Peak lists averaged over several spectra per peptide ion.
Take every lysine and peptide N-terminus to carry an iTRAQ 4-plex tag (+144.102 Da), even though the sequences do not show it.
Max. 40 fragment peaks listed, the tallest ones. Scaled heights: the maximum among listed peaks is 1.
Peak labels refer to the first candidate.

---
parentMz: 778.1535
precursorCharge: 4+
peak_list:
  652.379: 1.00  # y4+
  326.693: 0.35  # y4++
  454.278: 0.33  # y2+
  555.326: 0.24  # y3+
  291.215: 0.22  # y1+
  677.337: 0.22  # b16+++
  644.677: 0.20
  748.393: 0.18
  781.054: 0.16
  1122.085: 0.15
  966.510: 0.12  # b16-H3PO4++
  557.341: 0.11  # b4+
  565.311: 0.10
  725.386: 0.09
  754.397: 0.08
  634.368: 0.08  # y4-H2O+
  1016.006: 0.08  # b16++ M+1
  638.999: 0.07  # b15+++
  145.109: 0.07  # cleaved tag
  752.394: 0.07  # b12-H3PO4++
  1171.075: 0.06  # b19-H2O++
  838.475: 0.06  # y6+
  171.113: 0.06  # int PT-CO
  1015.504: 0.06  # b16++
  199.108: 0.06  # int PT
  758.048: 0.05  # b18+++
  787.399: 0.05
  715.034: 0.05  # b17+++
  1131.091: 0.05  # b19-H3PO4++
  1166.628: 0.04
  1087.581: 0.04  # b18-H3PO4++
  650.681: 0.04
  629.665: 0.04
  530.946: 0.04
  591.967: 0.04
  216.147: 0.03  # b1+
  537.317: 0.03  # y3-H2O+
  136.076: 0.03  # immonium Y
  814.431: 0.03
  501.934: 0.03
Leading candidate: ALLDQEGNRRHS(ph)SLIDIESVPTYK, 80% / ALLDQEGNRRHSS(ph)LIDIESVPTYK, 15%
From protein: RAS guanyl-releasing protein 2 (Rasgrp2, Q9QUG9)

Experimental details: This one is from Mus musculus. The method of fragmentation was HCD.